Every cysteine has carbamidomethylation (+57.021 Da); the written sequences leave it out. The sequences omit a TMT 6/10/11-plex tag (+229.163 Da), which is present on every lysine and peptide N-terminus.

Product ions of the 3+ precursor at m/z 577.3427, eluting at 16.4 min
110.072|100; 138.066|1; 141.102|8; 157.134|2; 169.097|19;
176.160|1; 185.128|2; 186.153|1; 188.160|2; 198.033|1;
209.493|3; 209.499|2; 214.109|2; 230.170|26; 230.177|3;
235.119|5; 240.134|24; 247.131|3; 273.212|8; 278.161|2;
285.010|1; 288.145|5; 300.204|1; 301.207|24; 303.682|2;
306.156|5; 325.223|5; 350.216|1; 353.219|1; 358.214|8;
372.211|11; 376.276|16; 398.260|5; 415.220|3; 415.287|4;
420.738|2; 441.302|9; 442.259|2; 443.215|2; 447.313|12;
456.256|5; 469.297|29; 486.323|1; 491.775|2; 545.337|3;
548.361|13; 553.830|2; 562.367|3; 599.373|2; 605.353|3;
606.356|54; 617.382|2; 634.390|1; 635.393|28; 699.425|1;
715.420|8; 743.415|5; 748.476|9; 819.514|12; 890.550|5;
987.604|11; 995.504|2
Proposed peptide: APAHHPAAISTAK
ID confidence: 0.99
Molecular formula: C72[13C]8H130N20[15N]2O20
Precursor error: +1.3 ppm
Organism: Homo sapiens
Observed mass: 1729.006 Da
Residues whose order the peaks leave open: none
Matched peaks: imm H = 110.072, PA-CO internal = 141.102, AI-CO internal = 157.134, PA internal = 169.097, AI internal = 185.128, intact tag = 230.170, HP internal = 235.119, PAA internal = 240.134, a1 = 273.212, b1 = 301.207, b4++ = 303.682, PAH internal = 306.156, PAAI internal = 353.219, b5++ = 372.211, y1 = 376.276, b2 = 398.260, b6++ = 420.738, a3 = 441.302, PAHH internal = 443.215, y2 = 447.313, b7++ = 456.256, b3 = 469.297, b8++ = 491.775, y3 = 548.361, y9-H2O++ = 553.830, b4 = 606.356, y4-H2O = 617.382, y4 = 635.393, a5 = 715.420, b5 = 743.415, y5 = 748.476, y6 = 819.514, y7 = 890.550, y8 = 987.604

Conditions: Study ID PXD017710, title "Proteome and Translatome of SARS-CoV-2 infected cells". The sample derives from Homo sapiens. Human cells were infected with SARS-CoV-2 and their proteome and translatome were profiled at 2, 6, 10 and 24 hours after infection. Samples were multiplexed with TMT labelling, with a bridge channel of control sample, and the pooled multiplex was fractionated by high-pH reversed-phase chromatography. Sample conditions: run type: fraction series; material: cells; fraction: 7. Proteins were subjected to digestion with trypsin. Instrument: Q Exactive HF (fragmentation by HCD).